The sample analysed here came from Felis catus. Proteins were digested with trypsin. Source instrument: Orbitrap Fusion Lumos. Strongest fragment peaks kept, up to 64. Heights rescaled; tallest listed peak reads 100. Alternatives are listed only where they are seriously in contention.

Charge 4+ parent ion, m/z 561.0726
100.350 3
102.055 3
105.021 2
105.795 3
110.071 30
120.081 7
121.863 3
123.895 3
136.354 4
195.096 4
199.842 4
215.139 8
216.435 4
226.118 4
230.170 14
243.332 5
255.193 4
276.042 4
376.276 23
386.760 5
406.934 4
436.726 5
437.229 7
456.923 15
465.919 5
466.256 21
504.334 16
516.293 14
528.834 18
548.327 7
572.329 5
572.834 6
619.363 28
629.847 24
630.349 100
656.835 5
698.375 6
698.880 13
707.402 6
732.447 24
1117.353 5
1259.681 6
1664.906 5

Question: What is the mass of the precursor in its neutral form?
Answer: It comes to 2240.261 Da, via (m/z − 1.00728) × 4.

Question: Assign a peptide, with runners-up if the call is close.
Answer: [TMT6plex]-K[TMT6plex]EAEDLDHLIDQK[TMT6plex] - confident

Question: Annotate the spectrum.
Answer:
102.055,imm(E)
110.071,imm(H)
230.170,whole tag
376.276,y_1
466.256,b_8 3+
504.334,y_2
516.293,b_5 2+
572.834,b_6 2+
619.363,y_3
630.349,b_7 2+
698.880,b_8 2+
732.447,y_4
1259.681,b_7

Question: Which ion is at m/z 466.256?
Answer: Ion: b_8 3+. m/z: 466.256. Corresponds to the first 8 residues (KEAEDLDH), charge 3+.

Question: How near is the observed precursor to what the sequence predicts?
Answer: The theoretical value, m/z 561.0728, yields a relative error of -0.4 ppm.

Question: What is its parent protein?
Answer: Laminin subunit gamma 1 (LAMC1, A0ABI7WDT1), residues 1257 to 1269.